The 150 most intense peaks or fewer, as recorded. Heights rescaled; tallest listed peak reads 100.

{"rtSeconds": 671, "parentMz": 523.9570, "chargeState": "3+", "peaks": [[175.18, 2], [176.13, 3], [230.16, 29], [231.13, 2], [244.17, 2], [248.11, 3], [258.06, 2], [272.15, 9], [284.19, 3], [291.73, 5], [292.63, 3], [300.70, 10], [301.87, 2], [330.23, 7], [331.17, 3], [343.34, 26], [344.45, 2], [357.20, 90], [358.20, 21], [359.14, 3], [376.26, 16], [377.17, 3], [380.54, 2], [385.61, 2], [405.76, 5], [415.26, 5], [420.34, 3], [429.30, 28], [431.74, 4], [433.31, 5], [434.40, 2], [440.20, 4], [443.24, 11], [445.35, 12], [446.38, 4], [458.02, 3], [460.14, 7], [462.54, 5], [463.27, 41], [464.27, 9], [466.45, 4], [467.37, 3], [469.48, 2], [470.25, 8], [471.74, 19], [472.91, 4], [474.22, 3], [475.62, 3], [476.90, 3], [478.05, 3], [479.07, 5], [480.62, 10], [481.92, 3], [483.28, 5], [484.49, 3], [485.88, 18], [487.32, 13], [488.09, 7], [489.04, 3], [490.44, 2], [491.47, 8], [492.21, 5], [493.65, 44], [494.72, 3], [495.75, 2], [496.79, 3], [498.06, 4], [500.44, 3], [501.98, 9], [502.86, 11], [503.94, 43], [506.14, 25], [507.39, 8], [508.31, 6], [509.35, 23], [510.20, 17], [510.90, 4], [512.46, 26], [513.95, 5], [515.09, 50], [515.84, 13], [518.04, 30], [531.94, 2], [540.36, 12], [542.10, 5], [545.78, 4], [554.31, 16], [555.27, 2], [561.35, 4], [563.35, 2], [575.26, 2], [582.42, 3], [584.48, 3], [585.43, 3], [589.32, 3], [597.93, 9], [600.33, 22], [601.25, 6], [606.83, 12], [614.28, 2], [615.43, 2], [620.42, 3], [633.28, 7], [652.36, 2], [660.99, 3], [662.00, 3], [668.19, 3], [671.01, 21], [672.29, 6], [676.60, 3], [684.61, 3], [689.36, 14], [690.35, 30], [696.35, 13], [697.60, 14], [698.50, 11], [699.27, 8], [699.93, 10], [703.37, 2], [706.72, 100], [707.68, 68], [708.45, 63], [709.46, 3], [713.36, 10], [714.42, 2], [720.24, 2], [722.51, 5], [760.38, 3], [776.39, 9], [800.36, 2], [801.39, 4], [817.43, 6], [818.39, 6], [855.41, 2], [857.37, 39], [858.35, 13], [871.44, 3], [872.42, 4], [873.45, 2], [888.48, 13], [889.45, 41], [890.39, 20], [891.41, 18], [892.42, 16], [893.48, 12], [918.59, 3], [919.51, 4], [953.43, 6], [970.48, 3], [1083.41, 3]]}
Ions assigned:
* 376.26 = y1 +K(tmt)
* 463.27 = y2 +S
* 600.33 = y3 +H
* 300.70 = y3²⁺
* 760.38 = y4 +C(cam)
* 857.37 = y5 +P
* 429.30 = y5²⁺
* 493.65 = y6²⁺ +E
* 1083.41 = y7 +P
* 487.32 = b2 +(tmt)-TR
* 584.48 = b3 +P
* 713.36 = b4 +E
* 357.20 = b4²⁺
* 970.48 = b6 +PC(cam)
* 485.88 = b6²⁺
* 554.31 = b7²⁺ +H
* 597.93 = b8²⁺ +S
* 445.35 = y2-H2O
* 518.04 = precursor-H2O³⁺
* 377.17 = y1+i
* 446.38 = y2-H2O+i
* 464.27 = y2+i
* 601.25 = y3+i
* 714.42 = b4+i
* 858.35 = y5+i
Call: (tmt)-TRPEPC(cam)HSK(tmt)
Posterior probability: 99%
Could also be: -
Molecular formula: C61[13C]8H114N18[15N]2O19S | Precursor mass error: -0.5 ppm | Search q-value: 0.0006 | Protein match: Plasma kallikrein (Klkb1, P26262) | Location: 287-295 | Protein's organism: Mus musculus | Observed mass: 1568.849 Da

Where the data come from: Species of origin: Mus musculus. Whole eyes minus lens; reduction, alkylation, ethanol-chloroform precipitation, trypsin digestion, TMT11 labelling, pooled, high-pH reversed-phase fractionation into 12 fractions, SPS-MS3 on Orbitrap Fusion Lumos. Enzyme used for proteolysis: trypsin. Instrument used: Orbitrap Fusion Lumos. Fragmentation used: CID. Fragment masses are of low resolution, good to about 0.5 m/z.